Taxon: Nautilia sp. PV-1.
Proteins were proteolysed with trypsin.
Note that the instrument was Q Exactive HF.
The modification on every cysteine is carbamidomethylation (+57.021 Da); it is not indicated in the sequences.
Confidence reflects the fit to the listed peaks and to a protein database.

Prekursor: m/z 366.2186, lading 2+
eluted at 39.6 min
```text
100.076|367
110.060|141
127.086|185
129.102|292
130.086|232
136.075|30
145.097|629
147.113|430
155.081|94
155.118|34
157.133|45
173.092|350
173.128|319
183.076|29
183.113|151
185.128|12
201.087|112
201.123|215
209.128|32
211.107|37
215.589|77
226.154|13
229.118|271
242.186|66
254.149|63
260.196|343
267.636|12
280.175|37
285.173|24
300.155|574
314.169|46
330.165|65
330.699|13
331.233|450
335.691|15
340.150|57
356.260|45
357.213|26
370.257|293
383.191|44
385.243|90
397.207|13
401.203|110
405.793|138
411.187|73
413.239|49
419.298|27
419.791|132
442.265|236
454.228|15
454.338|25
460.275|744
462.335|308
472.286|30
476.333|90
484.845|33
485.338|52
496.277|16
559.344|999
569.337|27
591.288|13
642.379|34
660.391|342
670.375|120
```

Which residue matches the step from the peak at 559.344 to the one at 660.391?
The gap equals 101.047 and corresponds to threonine (T), which has a residue mass of 101.048.

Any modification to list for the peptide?
No, nothing to report.

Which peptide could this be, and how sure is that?
ATVEALK (99%)

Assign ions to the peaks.
129.102 [y1-H2O+], 130.086 [y1-NH3+], 145.097 [a2+], 147.113 [y1+], 155.081 [b2-H2O+], 157.133 [internal-AL-CO], 173.092 [b2+], 173.128 [internal-TV-CO], 183.076 [internal-EA-H2O], 183.113 [internal-TV-H2O], 185.128 [internal-AL], 201.087 [internal-EA], 201.123 [internal-TV], 211.107 [internal-VE-H2O], 229.118 [internal-VE], 242.186 [y2-H2O+], 254.149 [b3-H2O+], 260.196 [y2+], 280.175 [y5++], 300.155 [internal-VEA], 314.169 [internal-EAL], 330.165 [internal-TVE], 330.699 [y6++], 331.233 [y3+], 357.213 [precursor-H2O++], 383.191 [b4-H2O+], 401.203 [b4+], 413.239 [internal-VEAL], 442.265 [y4-H2O+], 454.228 [b5-H2O+], 460.275 [y4+], 559.344 [y5+], 642.379 [y6-H2O+], 660.391 [y6+]

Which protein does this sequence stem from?
Small ribosomal subunit protein uS5 (rpsE, B9L6L6, Nautilia profundicola), residues 145 to 151.

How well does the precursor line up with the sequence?
The computed m/z is 366.2185; the error is therefore +0.2 ppm.